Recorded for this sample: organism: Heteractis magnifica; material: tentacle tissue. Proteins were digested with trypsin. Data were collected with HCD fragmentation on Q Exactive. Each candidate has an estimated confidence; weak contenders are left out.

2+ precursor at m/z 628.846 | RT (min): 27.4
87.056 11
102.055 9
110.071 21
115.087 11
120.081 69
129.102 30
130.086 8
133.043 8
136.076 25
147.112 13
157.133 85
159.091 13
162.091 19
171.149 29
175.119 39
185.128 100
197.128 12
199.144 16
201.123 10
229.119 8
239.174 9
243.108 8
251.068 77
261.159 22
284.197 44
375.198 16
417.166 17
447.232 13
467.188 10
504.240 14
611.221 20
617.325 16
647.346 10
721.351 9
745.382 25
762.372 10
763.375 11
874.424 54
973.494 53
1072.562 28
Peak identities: 102.06: E immonium; 157.13: a2; 171.15: internal VV-CO; 175.12: y1; 185.13: b2; 199.14: internal VV; 201.12: internal VE-CO; 229.12: internal VE; 284.20: b3; 375.20: y3; 504.24: y4; 617.33: y5; 745.38: y6; 874.42: y7; 973.49: y8; 1072.56: y9
Peptide call: AIVVEQLEAER
ID confidence: 99%
Next best: none
Formula: C54H93N15O19
Calculated mass: 1255.6772 Da
Intensity explained: 55%
Measured neutral mass: 1255.677 Da